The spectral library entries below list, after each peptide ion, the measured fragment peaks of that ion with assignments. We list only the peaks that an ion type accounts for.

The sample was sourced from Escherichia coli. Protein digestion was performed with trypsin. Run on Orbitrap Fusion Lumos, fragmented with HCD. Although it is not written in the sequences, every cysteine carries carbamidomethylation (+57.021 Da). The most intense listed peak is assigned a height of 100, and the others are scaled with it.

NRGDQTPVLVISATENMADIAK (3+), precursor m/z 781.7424
Mz 185.165 Int 5 = internal VL-CO
Mz 197.129 Int 5 = internal PV
Mz 201.124 Int 4 = y(2)-NH3
Mz 213.160 Int 5 = internal VL
Mz 218.151 Int 22 = y(2)
Mz 300.156 Int 5 = internal ADI
Mz 310.214 Int 4 = internal PVL
Mz 331.235 Int 8 = y(3)
Mz 385.185 Int 9 = b(7)^2
Mz 409.283 Int 4 = internal PVLV
Mz 434.719 Int 20 = b(8)^2
Mz 446.263 Int 19 = y(4)
Mz 482.256 Int 13 = b(9)-H2O^2
Mz 491.261 Int 66 = b(9)^2
Mz 517.300 Int 11 = y(5)
Mz 531.791 Int 8 = b(10)-H2O^2
Mz 540.796 Int 88 = b(10)^2
Mz 597.338 Int 49 = b(11)^2
Mz 623.313 Int 6 = y(12)-H2O^2
Mz 631.849 Int 21 = b(12)-H2O^2
Mz 632.319 Int 8 = y(12)^2
Mz 640.854 Int 27 = b(12)^2
Mz 648.341 Int 6 = y(6)
Mz 667.368 Int 22 = b(13)-H2O^2
Mz 672.308 Int 14 = b(6)
Mz 676.373 Int 5 = b(13)^2
Mz 717.894 Int 5 = b(14)-H2O^2
Mz 718.393 Int 7 = b(14)-H2O^2 iso1
Mz 726.898 Int 10 = b(14)^2
Mz 762.385 Int 25 = y(7)
Mz 775.738 Int 43 = precursor-H2O^3
Mz 776.071 Int 69 = precursor-NH3^3
Mz 848.443 Int 5 = b(16)^2
Mz 868.431 Int 56 = b(8)
Mz 891.428 Int 35 = y(8)
Mz 913.960 Int 11 = b(17)^2
Mz 949.479 Int 8 = b(18)^2
Mz 949.981 Int 11 = b(18)^2 iso1
Mz 975.456 Int 4 = y(9)-NH3
Mz 981.515 Int 68 = b(9)
Mz 992.476 Int 70 = y(9)
Mz 1006.993 Int 11 = b(19)^2
Mz 1045.501 Int 8 = y(10)-H2O
Mz 1052.587 Int 5 = a(10)
Mz 1055.030 Int 6 = b(20)-NH3^2
Mz 1063.515 Int 45 = y(10)
Mz 1080.584 Int 74 = b(10)
Mz 1099.057 Int 5 = b(21)^2
Mz 1099.556 Int 13 = b(21)^2 iso1
Mz 1132.535 Int 18 = y(11)-H2O
Mz 1150.546 Int 100 = y(11)
Mz 1165.677 Int 4 = a(11)
Mz 1193.669 Int 19 = b(11)
Mz 1245.618 Int 7 = y(12)-H2O
Mz 1263.630 Int 33 = y(12)
Mz 1280.702 Int 5 = b(12)
Mz 1362.698 Int 11 = y(13)
Conf.: confident, 99%

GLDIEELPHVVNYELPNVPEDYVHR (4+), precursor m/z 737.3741
Mz 171.113 Int 24 = b(2)
Mz 175.120 Int 19 = y(1)
Mz 286.141 Int 37 = b(3)
Mz 311.173 Int 14 = internal PNV
Mz 371.230 Int 13 = a(4)
Mz 399.225 Int 10 = b(4)
Mz 458.221 Int 32 = y(7)^2
Mz 528.268 Int 7 = b(5)
Mz 574.312 Int 6 = y(4)
Mz 613.304 Int 42 = y(10)^2
Mz 669.846 Int 6 = y(11)^2
Mz 726.367 Int 16 = y(18)^3
Mz 726.701 Int 23 = y(18)^3 iso1
Mz 733.123 Int 12 = precursor-NH3^4
Mz 733.371 Int 8 = precursor-NH3^4 iso1
Mz 764.062 Int 6 = y(19)^3
Mz 770.396 Int 6 = b(7)
Mz 804.902 Int 5 = b(14)^2
Mz 807.076 Int 19 = y(20)^3
Mz 850.089 Int 47 = y(21)^3
Mz 872.922 Int 6 = y(14)^2
Mz 887.786 Int 14 = y(22)^3
Mz 888.119 Int 27 = y(22)^3 iso1
Mz 915.434 Int 100 = y(7)
Mz 926.127 Int 49 = y(23)^3
Mz 1089.044 Int 8 = y(18)^2
Mz 1128.550 Int 5 = y(9)
Mz 1225.599 Int 35 = y(10)
Conf.: confident, 98%